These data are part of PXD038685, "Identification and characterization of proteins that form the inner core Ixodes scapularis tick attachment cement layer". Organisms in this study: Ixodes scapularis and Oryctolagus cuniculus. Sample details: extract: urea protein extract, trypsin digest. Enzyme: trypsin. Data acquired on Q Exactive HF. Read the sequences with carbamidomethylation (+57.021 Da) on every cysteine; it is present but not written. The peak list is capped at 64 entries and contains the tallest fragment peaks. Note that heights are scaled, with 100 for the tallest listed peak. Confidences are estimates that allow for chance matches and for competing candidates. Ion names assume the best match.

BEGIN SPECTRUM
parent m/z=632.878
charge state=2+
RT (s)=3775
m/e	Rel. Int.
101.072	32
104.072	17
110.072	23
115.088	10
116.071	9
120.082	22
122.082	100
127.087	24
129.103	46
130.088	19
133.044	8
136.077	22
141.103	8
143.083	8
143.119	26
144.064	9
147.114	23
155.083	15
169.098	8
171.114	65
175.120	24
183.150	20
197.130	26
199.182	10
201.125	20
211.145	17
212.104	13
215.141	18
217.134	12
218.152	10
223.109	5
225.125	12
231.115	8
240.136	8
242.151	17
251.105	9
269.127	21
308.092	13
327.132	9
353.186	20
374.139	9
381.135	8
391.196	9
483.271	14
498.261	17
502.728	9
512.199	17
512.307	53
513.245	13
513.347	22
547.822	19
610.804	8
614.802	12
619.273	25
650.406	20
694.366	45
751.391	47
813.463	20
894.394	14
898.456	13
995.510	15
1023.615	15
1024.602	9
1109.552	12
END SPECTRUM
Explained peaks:
y1 +K 147.114
y2 +A 218.152
y5 +PVV 513.347
y6 +H 650.406
y7 +Y 813.463
y9 +PL 1023.615
y9++ 512.307
y10++ +A 547.822
b2 +VA 171.114
b3 +A 242.151
y1-H2O 129.103
y1-NH3 130.088
y2-NH3 201.125
a2 143.119
int AAP 240.136
imm(H) 110.072
imm(Y) 136.077
Candidates, best first:
* VAAPLYHPVVAK | confident
Theoretical neutral mass: 1263.7339 Da | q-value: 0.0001 | Observed mass: 1263.741 Da | Residues the ladder does not order: V1-A2, P4-L5, P8-V10